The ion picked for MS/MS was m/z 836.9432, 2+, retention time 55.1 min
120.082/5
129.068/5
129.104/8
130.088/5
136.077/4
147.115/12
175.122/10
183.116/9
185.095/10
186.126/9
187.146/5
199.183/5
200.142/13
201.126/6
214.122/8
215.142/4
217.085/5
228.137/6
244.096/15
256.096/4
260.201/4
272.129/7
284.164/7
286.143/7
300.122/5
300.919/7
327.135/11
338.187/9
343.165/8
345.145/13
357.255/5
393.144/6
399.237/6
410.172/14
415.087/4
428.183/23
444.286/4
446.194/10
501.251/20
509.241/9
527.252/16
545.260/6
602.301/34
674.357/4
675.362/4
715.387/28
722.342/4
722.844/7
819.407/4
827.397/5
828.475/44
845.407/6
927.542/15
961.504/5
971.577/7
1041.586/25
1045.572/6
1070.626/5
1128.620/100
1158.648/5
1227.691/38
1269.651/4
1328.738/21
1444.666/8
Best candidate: AGDTTVSNVLLTYYR
Conf.: 99%
Mass error: +15.0 ppm
Matched intensity: 69%
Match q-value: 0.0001
Protein match: DnaD domain-containing protein (RAK27_17670, A0AAW9JXY4)
Observed mass: 1671.872 Da
Residues whose order the peaks leave open: A1-G2
Assignments: 129.068 is b2 | 136.077 is immonium Y | 175.122 is y1 | 183.116 is int. TV-H2O | 186.126 is int. NV-CO | 187.146 is int. LT-CO | 201.126 is int. TV | 214.122 is int. NV | 215.142 is int. LT | 217.085 is int. DT | 244.096 is b3 | 327.135 is b4-H2O | 338.187 is y2 | 345.145 is b4 | 428.183 is b5-H2O | 446.194 is b5 | 501.251 is y3 | 527.252 is b6-H2O | 545.260 is b6 | 602.301 is y4 | 715.387 is y5 | 827.397 is b9-H2O | 828.475 is y6 | 845.407 is b9 | 927.542 is y7 | 1041.586 is y8 | 1128.620 is y9 | 1227.691 is y10 | 1328.738 is y11

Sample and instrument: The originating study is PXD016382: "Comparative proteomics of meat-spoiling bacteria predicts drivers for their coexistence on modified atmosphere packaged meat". Conditions of this sample: material: bacterial cells; medium: meat simulation medium; time: exponential growth phase. Peptides were produced with trypsin as the protease. Spectra were acquired by HCD fragmentation; the instrument was Q Exactive HF-X.